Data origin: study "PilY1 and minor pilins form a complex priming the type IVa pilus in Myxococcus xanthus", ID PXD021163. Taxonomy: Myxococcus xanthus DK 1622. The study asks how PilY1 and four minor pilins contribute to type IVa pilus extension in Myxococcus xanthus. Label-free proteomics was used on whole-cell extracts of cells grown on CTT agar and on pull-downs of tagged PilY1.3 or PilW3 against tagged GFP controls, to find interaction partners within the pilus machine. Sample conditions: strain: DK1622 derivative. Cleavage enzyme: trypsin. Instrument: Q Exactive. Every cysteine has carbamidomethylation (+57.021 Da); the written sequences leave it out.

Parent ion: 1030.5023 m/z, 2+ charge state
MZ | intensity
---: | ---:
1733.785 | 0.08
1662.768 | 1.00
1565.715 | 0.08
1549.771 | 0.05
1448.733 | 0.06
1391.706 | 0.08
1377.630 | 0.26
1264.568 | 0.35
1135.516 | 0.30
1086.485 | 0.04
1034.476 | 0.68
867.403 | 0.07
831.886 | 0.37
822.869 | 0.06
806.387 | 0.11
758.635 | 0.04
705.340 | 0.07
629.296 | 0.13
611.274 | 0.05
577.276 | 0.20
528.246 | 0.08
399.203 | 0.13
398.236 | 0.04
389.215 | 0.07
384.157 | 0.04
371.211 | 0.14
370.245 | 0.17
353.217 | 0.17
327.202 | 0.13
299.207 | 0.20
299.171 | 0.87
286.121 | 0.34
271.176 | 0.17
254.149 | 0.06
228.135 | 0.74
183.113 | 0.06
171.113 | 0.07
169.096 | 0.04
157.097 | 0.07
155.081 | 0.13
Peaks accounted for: y3 (389.215); y5 (577.276); y6 (705.340); y7 (806.387); y9 (1034.476); y10 (1135.516); y11 (1264.568); y14 (1565.715); y15 (1662.768); y15²⁺ (831.886); y16 (1733.785); y16²⁺ (867.403); b2 (157.097); b3 (228.135); b4 (327.202); b5 (398.236); a4 (299.207); a5 (370.245); int. PG (155.081); int. AP (169.096); int. AV (171.113); int. PGM (286.121); int. GAVA (299.171); int. PGMI (399.203); int. PGMIE (528.246); int. PGMIET (629.296)
Top hit: VGAVAPGMIETPMTQGMNQK, firm
PTMs: none
Elemental formula: C86H146N24O28S3
Theoretical neutral mass: 2058.9901 Da
Matched intensity: 84%
Backbone bonds with an ion: 12 of 19
Observed mass: 2058.990 Da